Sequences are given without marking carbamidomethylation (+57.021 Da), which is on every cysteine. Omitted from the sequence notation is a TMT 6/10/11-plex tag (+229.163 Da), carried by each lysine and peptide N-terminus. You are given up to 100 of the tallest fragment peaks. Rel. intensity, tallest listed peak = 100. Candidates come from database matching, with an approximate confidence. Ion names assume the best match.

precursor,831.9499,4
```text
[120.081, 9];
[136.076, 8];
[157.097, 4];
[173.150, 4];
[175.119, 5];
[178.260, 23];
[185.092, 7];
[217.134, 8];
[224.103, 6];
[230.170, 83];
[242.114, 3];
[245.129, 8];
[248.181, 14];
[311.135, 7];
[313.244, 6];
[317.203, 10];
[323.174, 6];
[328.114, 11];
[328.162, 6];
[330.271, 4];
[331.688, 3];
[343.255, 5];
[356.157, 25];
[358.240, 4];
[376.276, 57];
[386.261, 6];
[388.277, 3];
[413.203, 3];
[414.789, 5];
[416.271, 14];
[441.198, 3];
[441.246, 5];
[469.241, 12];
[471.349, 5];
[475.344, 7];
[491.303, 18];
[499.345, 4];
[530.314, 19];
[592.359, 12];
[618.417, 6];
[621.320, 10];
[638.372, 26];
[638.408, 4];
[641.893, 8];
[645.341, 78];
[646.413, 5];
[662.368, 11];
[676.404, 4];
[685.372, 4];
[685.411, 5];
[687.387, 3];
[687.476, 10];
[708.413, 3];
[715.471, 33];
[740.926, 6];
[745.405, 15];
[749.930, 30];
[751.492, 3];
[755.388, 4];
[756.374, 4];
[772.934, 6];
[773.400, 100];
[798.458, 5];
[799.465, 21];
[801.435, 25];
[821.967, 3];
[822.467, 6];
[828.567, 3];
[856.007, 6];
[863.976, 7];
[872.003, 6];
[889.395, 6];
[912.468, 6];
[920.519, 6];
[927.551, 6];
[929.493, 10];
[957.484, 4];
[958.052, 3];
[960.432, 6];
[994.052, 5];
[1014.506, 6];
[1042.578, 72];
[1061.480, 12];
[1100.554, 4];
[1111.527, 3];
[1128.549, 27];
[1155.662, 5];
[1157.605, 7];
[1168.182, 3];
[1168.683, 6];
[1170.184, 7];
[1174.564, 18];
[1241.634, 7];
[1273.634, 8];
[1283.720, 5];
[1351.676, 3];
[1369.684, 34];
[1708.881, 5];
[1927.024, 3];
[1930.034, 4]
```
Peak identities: imm F 120.08 | imm Y 136.08 | internal PS-CO 157.10 | internal PS 185.09 | internal PF-CO 217.13 | internal PSG-H2O 224.10 | intact tag 230.17 | internal PSG 242.11 | internal PF 245.13 | b1 317.20 | internal PDD 328.11 | internal PSGN 356.16 | y1 376.28 | a2 388.28 | b2 416.27 | internal PDDI 441.20 | internal PSGNL 469.24 | internal LK 471.35 | y2 491.30 | b3 530.31 | internal FLK 618.42 | y3 638.37 | b4 645.34 | internal KPDD 685.37 | internal PFLK 715.47 | a5 745.41 | b5-H2O 755.39 | b5-NH3 756.37 | b5 773.40 | y4 801.44 | y10(2+) 863.98 | y5-NH3 912.47 | y11(2+) 920.52 | internal PFLKPD 927.55 | y5 929.49 | b7 957.48 | y12(2+) 994.05 | b8 1014.51 | y6 1042.58 | a9 1100.55 | b9-NH3 1111.53 | b9 1128.55 | y7 1157.61 | b10 1241.63 | y9-H2O 1351.68 | y9 1369.68
Ranking:
#1 SVNDQPSGNLPFLKPDDIQYFDK (0.99)
PTMs: only the fixed ones | Matched intensity: 68% | Backbone bonds with an ion: 20 of 22 | Protein: Splicing factor 3B subunit 1 (Sf3b1, A0A8C2MEL6) | Residues: 456-478 | Organism: Cricetulus griseus | Precursor neutral mass: 3323.770 Da | Residues whose order the peaks leave open: P6-S7, P15-D16

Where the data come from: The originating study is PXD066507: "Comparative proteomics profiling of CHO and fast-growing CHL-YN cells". The biological source of the sample is Cricetulus griseus. Sample details: tmt channels: CHO-K1-IgG cells, CHL-YN-IgG cells, lung tissue (triplicates); fraction: 12. Proteins were cut into peptides with trypsin. Spectra were recorded on Orbitrap Fusion Lumos using HCD fragmentation.